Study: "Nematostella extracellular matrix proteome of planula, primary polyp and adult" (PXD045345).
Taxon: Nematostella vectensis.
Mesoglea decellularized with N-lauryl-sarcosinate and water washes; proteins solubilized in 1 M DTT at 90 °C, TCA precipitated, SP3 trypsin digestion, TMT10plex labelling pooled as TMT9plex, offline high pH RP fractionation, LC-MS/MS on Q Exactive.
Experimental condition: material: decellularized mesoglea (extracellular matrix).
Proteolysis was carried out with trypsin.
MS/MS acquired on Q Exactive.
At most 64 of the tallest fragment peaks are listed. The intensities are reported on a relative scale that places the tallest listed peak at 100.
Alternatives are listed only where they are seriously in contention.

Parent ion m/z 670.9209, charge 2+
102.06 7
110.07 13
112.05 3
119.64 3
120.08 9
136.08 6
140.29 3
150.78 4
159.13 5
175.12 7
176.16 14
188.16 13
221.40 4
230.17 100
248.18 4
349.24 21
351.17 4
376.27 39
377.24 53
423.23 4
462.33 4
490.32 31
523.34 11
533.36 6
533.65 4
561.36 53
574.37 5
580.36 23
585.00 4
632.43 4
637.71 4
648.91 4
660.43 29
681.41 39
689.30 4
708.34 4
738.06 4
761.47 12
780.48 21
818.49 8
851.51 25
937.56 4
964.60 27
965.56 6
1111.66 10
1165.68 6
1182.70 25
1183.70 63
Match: [TMT6plex]-FLAVTGFK[TMT6plex]
Confidence: confident
Modifications: a TMT 6/10/11-plex tag on the N-terminus and a TMT 6/10/11-plex tag on K8 | Molecular formula: C60[13C]8H107N11[15N]2O14 | Calculated monoisotopic mass: 1339.8270 Da | Precursor mass error: +0.2 ppm | Explained intensity: 69% | Cleavages seen: 7 of 7 | Measured neutral mass: 1339.827 Da | Order not fixed by the main ion series: none
Interpreted peaks: 120.08 imm(F), 230.17 cleaved tag, 349.24 a1, 376.27 y1, 377.24 b1, 462.33 a2, 490.32 b2, 523.34 y2, 533.36 a3, 561.36 b3, 580.36 y3, 632.43 a4, 660.43 b4, 681.41 y4, 761.47 b5, 780.48 y5, 818.49 b6, 851.51 y6, 964.60 y7, 965.56 b7